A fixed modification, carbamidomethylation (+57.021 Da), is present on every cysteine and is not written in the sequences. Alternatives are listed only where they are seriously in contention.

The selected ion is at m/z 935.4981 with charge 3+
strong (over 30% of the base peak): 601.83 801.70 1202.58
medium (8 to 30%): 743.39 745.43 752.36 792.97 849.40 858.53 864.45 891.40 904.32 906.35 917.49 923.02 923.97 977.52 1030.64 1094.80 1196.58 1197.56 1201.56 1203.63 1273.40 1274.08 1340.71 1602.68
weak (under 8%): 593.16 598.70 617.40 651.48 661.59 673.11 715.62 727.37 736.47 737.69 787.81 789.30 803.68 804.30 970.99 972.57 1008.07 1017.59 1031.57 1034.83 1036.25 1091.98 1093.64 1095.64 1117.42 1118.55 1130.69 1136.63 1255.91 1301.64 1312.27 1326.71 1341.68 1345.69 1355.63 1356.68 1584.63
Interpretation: EQPEK(+4)EPELQQYVPQLQNNTILR(+6), 99%
Modified residues: a SILAC label on K5 and a heavy SILAC label on R23; Theoretical neutral mass: 2803.4750 Da; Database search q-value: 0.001; Species: Homo sapiens; Measured neutral mass: 2803.472 Da; Stretches of unproven order: E1-Q2, P3-K5, P7-E8, L9-Q11, P14-Q15, N19-R23
Annotation: 601.83: y10^2; 651.48: y11^2; 727.37: b6-H2O; 736.47: y6; 743.39: b12-H2O^2; 745.43: b6; 752.36: b12^2; 792.97: b13-H2O^2; 801.70: b13^2; 864.45: y7; 917.49: y15^2; 970.99: b16^2; 977.52: y8; 1030.64: y17^2; 1091.98: b18^2; 1094.80: y18^2; 1202.58: y10; 1203.63: y10 isotope; 1274.08: y21^2; 1301.64: y11; 1340.71: b11; 1341.68: b11 isotope; 1602.68: b13

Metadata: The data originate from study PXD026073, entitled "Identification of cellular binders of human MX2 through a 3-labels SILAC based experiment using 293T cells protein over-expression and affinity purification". The sample analysed here came from Homo sapiens. Recorded for this sample: strain: 293T; material: cell lysate; extract: streptavidin affinity purification. The protease here was trypsin. Spectrometer: LTQ Orbitrap Velos. Expect fragment mass errors of up to 0.5 m/z.